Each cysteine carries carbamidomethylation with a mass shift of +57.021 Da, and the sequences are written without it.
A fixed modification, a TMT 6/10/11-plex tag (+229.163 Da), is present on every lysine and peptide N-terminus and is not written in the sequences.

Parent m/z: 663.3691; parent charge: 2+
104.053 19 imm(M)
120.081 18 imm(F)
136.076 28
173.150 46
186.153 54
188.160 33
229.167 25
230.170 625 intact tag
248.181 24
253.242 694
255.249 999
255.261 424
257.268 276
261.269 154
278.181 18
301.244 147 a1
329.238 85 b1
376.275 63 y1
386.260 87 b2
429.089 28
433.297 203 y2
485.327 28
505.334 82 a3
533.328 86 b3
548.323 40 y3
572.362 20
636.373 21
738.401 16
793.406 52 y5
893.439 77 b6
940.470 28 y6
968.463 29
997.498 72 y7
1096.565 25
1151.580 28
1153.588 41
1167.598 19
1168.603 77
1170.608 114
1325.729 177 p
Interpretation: VGFMNDGK
Est. probability: 0.99
Runners-up: n/a
PTMs: only the fixed ones
Monoisotopic mass: 1324.7215 Da
Cleavages seen: 6 of 7
Precursor neutral mass: 1324.724 Da

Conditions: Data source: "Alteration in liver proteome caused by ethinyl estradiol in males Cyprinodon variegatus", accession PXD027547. The origin of the sample is Cyprinodon variegatus. Liver proteins extracted in urea/thiourea/CHAPS by sonication, acetone precipitated, trypsin digested, TMT10-plex labelled, pooled, high-pH reversed-phase fractionated into 8 fractions; nanoLC (EASY-nLC) ESI-MS/MS on LTQ Orbitrap Elite. Conditions of this sample: run type: fraction series; material: liver; sex: male; TMT mix: 5 ethinyl estradiol 100 ng/L pools and 5 solvent control (DMSO) pools; time: 7 days exposure. Proteins were proteolysed with trypsin. Measured on LTQ Orbitrap Elite.